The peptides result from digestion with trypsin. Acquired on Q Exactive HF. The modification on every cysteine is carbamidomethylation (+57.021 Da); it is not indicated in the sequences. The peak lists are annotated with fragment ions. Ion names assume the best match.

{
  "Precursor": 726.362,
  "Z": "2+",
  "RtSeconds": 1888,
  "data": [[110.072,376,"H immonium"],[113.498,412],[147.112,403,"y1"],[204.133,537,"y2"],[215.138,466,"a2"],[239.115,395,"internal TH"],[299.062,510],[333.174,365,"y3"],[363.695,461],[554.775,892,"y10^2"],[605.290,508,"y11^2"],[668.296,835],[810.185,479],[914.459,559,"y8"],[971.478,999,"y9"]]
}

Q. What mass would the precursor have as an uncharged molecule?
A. 1450.709 Da, which is the difference m/z − 1.00728 multiplied by 2.

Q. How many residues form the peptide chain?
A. The peptide is 13 residues long.

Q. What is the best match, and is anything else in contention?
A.
1. LETHGPNELQEGK	99%

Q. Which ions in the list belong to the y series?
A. y1, y2, y3, y8, y9, y10 and y11.

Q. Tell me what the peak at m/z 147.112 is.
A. Assignment for m/z 147.112: y1, i.e. the last residue (K), charge 1+.

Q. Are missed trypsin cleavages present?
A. Missed cleavages: none.

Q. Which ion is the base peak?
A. At m/z 971.478: y9, corresponding to the last 9 residues (GPNELQEGK), charge 1+.